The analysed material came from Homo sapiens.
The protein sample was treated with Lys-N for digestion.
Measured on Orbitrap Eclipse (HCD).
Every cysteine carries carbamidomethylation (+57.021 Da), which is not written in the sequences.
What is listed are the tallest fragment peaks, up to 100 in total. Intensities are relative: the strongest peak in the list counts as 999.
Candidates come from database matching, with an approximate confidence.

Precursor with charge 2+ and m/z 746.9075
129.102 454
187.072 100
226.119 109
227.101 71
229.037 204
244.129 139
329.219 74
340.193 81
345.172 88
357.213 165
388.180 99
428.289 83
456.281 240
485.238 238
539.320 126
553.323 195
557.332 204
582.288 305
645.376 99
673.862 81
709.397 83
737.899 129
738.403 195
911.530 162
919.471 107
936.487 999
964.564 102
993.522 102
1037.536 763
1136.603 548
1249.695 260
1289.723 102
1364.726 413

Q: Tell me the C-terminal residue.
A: Glycine [G].

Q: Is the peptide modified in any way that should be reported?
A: Affirmative: deamidation on N2.

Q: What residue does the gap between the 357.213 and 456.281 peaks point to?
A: Measured gap 99.068 versus residue mass 99.068: a match to valine (V).

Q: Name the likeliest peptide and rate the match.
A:
1. KN[Deamidated]IVTPRTPPPSQG [99%]

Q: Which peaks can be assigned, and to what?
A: 936.487: y9, 1037.536: y10, 1136.603: y11, 1364.726: y13, 582.288: y6, 1249.695: y12, 456.281: b4, 485.238: y5, 557.332: b5, 738.403: prec-NH3++, 553.323: b10++, 357.213: b3, 911.530: b8, 244.129: b2, 737.899: prec-H2O++, 539.320: b5-H2O, 226.119: b2-H2O, 919.471: y9-NH3, 1289.723: b12, 187.072: y2-NH3, 645.376: b12++, 388.180: y4, 428.289: a4, 709.397: b13++, 673.862: y13-H2O++, 340.193: b3-NH3, 329.219: a3, 227.101: b2-NH3

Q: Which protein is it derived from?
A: Myelin basic protein (MBP, P02686), residues 225 to 238.

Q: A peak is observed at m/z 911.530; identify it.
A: The m/z 911.530 peak is b8, meaning the first 8 residues (KNIVTPRT), charge 1+.